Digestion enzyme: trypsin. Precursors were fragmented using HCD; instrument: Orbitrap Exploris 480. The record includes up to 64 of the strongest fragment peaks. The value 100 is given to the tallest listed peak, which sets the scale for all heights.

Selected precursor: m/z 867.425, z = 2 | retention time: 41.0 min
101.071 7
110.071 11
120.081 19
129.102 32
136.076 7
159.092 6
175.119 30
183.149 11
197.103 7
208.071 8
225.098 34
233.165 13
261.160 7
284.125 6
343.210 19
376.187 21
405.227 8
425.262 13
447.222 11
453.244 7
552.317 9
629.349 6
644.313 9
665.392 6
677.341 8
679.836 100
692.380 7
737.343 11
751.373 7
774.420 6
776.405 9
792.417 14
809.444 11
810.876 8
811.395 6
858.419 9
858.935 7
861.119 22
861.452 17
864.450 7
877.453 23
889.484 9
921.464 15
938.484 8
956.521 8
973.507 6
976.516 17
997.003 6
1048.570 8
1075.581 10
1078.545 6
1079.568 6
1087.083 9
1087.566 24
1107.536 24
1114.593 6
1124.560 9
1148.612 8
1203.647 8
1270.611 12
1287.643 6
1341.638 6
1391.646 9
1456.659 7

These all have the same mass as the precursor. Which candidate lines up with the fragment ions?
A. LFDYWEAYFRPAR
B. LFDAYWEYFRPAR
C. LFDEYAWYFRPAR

Answer: B (LFDAYWEYFRPAR). For the b and y ions, the match counts are 10 for A, 15 for B and 10 for C.

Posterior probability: 99%
Labelled peaks: 175.119 is y1; 343.210 is y3; 809.444 is y6; 405.227 is y6 2+; 938.484 is y7; 1124.560 is y8; 1287.643 is y9; 644.313 is y9 2+; 679.836 is y10 2+; 737.343 is y11 2+; 810.876 is y12 2+; 261.160 is b2; 376.187 is b3; 447.222 is b4; 1391.646 is b10; 629.349 is y5-NH3; 792.417 is y6-NH3; 921.464 is y7-NH3; 1107.536 is y8-NH3; 1270.611 is y9-NH3; 1341.638 is y10-NH3; 1456.659 is y11-NH3; 233.165 is a2; 858.419 is precursor-H2O 2+; 120.081 is immonium F; 136.076 is immonium Y; 159.092 is immonium W
Further peaks fit a co-eluting peptide: SHPINQVIPEGLKVTVTENTKVTVEGIDKQVVGQFAAEVR/5 at m/z 866.88, with 225.098 is b2; 776.405 is b7; 877.453 is y8; 889.484 is b8; 976.516 is y9; 1203.647 is y11